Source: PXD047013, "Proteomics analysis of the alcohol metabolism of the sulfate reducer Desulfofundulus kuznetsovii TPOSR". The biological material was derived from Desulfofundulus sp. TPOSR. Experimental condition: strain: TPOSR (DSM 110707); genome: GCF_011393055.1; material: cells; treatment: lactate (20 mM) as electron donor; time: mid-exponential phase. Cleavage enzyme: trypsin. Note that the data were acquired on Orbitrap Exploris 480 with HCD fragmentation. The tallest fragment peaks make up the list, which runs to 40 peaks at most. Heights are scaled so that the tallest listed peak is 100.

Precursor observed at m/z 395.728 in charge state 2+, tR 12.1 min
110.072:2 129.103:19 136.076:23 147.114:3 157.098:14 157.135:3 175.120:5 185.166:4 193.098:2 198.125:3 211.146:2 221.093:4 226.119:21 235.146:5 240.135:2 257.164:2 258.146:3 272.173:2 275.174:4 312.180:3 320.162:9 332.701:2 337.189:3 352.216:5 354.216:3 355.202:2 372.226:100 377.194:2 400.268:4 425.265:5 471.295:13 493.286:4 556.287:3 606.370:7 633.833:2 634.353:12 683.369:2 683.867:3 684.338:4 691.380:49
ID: VGYVPQK
Probability: 0.99
Modified residues: none | Molecular formula: C37H59N9O10 | Calculated mass: 789.4385 Da | Cleavages seen: 6 of 6 | From protein: Zinc transport system ATP-binding protein (SAMN02745219_02044, A0A1M6HM02) | Location: 77-83 | Order taken from the database: none
Fragment annotation:
110.072 2 n/a
129.103 19 a2
136.076 23 Imm-Y
147.114 3 y1
157.098 14 b2
157.135 3 n/a
175.120 5 n/a
185.166 4 n/a
193.098 2 GY-CO internal
198.125 3 PQ-CO internal
211.146 2 n/a
221.093 4 GY internal
226.119 21 PQ internal
235.146 5 n/a
240.135 2 n/a
257.164 2 y2-H2O
258.146 3 y2-NH3
272.173 2 n/a
275.174 4 y2
312.180 3 n/a
320.162 9 b3
332.701 2 n/a
337.189 3 n/a
352.216 5 n/a
354.216 3 y3-H2O
355.202 2 y3-NH3
372.226 100 y3
377.194 2 n/a
400.268 4 n/a
425.265 5 n/a
471.295 13 y4
493.286 4 n/a
556.287 3 n/a
606.370 7 n/a
633.833 2 n/a
634.353 12 y5
683.369 2 n/a
683.867 3 n/a
684.338 4 n/a
691.380 49 y6